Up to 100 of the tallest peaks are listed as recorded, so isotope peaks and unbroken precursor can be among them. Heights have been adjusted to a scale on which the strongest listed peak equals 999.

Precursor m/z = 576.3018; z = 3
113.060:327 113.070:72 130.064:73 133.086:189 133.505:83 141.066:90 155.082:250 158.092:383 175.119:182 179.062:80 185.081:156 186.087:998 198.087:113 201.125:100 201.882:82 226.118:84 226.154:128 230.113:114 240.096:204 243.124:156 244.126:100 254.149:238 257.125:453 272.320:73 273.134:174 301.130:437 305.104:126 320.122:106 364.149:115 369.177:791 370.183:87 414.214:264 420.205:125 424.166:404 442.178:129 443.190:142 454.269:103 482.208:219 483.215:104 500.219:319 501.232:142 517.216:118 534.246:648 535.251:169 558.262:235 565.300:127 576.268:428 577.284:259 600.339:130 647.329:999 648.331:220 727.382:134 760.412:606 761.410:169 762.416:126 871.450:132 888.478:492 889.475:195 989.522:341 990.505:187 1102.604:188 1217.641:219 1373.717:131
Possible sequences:
  NAAPGVDLTQLLNNMR | very high
Theoretical neutral mass: 1725.8832 Da
Share of listed intensity explained: 60%
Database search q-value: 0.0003
Protein: Keratin, type I cytoskeletal 10 (KRT10, P13645)
Position in protein: 307-322
Taxon: Homo sapiens
Observed mass: 1725.884 Da
Specificity: one end was not made by the enzyme
Order taken from the database: N1-A2, G5-V6, N14-M15
Interpreted peaks: int. PG 155.082, a2 158.092, y1 175.119, b2 186.087, int. APG 226.118, int. TQ 230.113, b3-NH3 240.096, int. PGV 254.149, b3 257.125, int. PGVD 369.177, int. PGVD+i 370.183, y3 420.205, y4-NH3 517.216, y4 534.246, y4+i 535.251, y5 647.329, y5+i 648.331, y13-NH3(2+) 727.382, y6 760.412, y6+i 761.410, y6+2i 762.416, y7-NH3 871.450, y7 888.478, y7+i 889.475, y8 989.522, y9 1102.604, y10 1217.641, y12 1373.717

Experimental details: Organism of origin: Homo sapiens. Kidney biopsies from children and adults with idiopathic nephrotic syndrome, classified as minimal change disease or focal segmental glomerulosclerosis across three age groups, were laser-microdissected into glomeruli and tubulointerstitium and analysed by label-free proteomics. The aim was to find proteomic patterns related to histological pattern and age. FFPE biopsy sections laser-microdissected (glomeruli, tubulointerstitium); SDS lysis with ultrasonication, S-Trap trypsin digestion, Oligo R3 desalting; nanoLC on CSH C18 column with UltiMate 3000 coupled to Orbitrap Exploris 480, label-free DDA, MaxQuant. Recorded for this sample: material: laser-microdissected kidney biopsy tissue (FFPE); clinical group: idiopathic nephrotic syndrome. For digestion, trypsin was used. Fragmentation: HCD; instrument: Orbitrap Exploris 480.